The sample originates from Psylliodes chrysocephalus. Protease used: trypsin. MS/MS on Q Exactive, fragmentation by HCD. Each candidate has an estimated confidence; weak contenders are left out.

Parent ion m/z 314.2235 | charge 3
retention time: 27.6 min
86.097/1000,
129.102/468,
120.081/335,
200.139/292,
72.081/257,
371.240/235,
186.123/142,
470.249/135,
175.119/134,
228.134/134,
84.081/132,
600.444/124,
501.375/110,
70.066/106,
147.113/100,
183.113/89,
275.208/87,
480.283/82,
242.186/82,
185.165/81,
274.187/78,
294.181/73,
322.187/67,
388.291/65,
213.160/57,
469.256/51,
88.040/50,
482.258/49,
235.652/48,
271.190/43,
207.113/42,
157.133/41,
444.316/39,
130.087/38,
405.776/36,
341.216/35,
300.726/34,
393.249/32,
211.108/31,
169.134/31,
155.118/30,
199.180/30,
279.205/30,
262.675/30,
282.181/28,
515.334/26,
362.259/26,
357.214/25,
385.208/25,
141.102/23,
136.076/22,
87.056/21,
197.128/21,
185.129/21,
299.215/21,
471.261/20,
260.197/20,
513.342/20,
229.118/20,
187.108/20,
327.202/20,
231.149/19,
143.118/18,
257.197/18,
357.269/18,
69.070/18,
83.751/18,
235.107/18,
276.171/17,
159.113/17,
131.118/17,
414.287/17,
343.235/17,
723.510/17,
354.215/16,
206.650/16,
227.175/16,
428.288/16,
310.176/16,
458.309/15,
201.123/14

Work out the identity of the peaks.
  147.113 y1
  275.208 y2
  388.291 y3
  501.375 y4
  600.444 y5
  300.726 y5++
  414.287 y8++
  227.175 b2
  341.216 b4
  129.102 y1-H2O
  130.087 y1-NH3
  257.197 y2-H2O
  405.776 y8-NH3++
  199.180 a2
  228.134 int(IGG)
  327.202 int(IGGV)
  72.081 imm V
  84.081 imm K-NH3
  86.097 imm L/I

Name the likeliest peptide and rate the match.
LIGGVLLKK
Certainty: 99%

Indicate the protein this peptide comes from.
Acid phosphatase (PSYICH_LOCUS10481, A0A9P0D4T7), residues 256 to 264.

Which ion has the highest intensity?
Assignment for m/z 86.097: imm L/I, i.e. the immonium ion of leucine or isoleucine.

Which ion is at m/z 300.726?
For m/z 300.726, the assignment is y5++: the last 5 residues (VLLKK), charge 2+.